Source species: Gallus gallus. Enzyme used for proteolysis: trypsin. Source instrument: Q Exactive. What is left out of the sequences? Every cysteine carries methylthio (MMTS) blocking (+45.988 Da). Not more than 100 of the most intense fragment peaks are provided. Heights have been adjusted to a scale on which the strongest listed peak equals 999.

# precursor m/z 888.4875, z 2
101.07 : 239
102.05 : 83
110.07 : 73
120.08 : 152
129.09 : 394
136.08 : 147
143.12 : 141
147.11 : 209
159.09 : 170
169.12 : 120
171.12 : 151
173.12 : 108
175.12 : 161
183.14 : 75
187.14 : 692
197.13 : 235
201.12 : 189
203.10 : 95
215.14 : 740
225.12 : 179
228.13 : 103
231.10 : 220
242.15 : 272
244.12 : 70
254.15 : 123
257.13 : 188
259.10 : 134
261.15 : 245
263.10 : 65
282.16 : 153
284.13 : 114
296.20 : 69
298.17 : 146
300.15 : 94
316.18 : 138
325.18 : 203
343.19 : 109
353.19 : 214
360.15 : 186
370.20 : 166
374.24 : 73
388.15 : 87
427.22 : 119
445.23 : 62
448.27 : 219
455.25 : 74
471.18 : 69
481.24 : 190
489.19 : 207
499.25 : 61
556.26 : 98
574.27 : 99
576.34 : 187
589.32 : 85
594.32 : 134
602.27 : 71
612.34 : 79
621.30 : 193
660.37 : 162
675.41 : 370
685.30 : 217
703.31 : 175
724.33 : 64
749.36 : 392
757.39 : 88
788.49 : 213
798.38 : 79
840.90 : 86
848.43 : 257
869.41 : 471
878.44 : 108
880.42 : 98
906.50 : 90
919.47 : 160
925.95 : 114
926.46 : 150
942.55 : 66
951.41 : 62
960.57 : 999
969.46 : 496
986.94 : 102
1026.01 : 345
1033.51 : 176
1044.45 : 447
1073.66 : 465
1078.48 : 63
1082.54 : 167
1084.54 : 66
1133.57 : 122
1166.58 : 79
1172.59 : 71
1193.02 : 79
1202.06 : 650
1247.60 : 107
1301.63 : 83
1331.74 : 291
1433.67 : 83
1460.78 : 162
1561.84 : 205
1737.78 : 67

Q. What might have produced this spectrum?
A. TLTEEEIATIVQSTLK
Match probability: 99%
Also possible: none in contention

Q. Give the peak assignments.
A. 960.57 -> y9, 215.14 -> b2, 869.41 -> b8-H2O, 1073.66 -> y10, 675.41 -> y6, 1331.74 -> y12, 101.07 -> Q immonium, 197.13 -> b2-H2O, 448.27 -> y4, 685.30 -> b6-H2O, 788.49 -> y7, 1561.84 -> y14, 576.34 -> y5, 703.31 -> b6, 1460.78 -> y13, 427.22 -> b4-H2O, 574.27 -> b5, 556.26 -> b5-H2O, 798.38 -> b7-H2O, 942.55 -> y9-H2O, 445.23 -> b4

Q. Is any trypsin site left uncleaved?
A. Missed cleavages: none.

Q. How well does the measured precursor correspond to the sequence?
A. Theoretical m/z = 888.4855, thus error = +2.3 ppm.

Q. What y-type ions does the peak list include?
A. y4, y5, y6, y7, y9, y10, y12, y13 and y14.

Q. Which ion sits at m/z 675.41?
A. m/z 675.41 is due to y6, that is, the last 6 residues (VQSTLK), charge 1+.